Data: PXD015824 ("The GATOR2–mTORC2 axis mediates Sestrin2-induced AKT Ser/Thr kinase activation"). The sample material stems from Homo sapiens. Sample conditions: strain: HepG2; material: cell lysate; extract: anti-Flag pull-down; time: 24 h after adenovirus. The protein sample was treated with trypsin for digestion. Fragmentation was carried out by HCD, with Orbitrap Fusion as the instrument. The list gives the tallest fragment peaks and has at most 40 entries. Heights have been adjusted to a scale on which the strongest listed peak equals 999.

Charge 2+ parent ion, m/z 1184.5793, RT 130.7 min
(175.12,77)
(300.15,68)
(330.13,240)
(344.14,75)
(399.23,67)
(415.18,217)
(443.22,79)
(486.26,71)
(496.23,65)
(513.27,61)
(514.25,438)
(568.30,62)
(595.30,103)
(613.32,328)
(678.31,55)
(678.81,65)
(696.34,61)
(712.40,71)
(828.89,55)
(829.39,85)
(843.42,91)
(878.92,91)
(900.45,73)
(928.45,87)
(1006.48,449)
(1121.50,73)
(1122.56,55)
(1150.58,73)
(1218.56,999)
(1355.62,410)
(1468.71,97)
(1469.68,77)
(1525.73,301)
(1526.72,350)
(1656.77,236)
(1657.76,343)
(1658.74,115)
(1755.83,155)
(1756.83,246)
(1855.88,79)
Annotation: y1 (175.12), y4 (595.30), y5 (696.34), y7 (1006.48), y8 (1121.50), y9 (1218.56), y10 (1355.62), y10^2 (678.31), y11 (1468.71), y13 (1656.77), y13^2 (828.89), y14 (1755.83), b3 (330.13), b4 (443.22), b5 (514.25), b6 (613.32), b7 (712.40), b8 (843.42), b9 (900.45), b11 (1150.58), b14 (1525.73), b5-18 (496.23), b16-17 (1756.83), b16-17^2 (878.92), a5 (486.26), int. N[Deamidated]LA (300.15), int. N[Deamidated]LAV (399.23), y10^2 isotope (678.81), y13^2 isotope (829.39), b14 isotope (1526.72), y13 isotope (1657.76)
First choice: VDN[Deamidated]LAVVMGLHPDYFTSFWR
Conf.: 95%
PTMs: deamidation on N3
Molecular formula: C111H158N26O30S
Calculated mass: 2367.1358 Da
Share of listed intensity explained: 88%
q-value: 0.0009
Species: Homo sapiens
Stretches of unproven order: V1-N3, S17-W19